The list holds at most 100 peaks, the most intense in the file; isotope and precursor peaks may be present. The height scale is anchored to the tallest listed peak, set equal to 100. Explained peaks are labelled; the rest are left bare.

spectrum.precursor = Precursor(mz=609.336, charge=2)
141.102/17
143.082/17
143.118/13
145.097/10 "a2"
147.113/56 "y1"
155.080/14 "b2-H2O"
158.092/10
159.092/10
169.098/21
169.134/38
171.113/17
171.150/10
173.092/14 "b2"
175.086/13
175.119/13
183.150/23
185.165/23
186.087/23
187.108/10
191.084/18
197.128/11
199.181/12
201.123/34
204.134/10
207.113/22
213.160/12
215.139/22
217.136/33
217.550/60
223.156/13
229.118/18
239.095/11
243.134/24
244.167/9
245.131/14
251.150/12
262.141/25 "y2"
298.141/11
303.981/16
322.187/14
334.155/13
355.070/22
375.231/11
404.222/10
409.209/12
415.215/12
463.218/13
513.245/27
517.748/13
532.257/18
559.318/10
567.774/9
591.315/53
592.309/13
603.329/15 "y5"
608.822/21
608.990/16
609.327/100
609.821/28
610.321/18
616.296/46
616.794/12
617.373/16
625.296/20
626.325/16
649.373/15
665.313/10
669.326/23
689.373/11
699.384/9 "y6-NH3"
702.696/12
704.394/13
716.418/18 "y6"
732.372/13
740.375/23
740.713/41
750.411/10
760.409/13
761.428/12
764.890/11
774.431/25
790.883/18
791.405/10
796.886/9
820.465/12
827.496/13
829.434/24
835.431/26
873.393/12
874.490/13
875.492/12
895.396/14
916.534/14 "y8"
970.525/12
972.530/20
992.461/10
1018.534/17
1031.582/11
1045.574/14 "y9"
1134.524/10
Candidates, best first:
1) ATESIIIDLDK (confidence 90%)
Chemical formula: C53H92N12O20 | Cleavages seen: 6 of 10 | Taxon: Bos taurus | Measured neutral mass: 1216.657 Da | Residues the ladder does not order: A1-T2, S4-I5, I7-L9

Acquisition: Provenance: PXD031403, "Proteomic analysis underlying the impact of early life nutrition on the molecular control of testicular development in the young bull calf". Species sampled: Bos taurus. The sample: material: testes parenchyma. The proteins underwent trypsin digestion. The mass spectrometer used was Q Exactive, with HCD as the fragmentation method.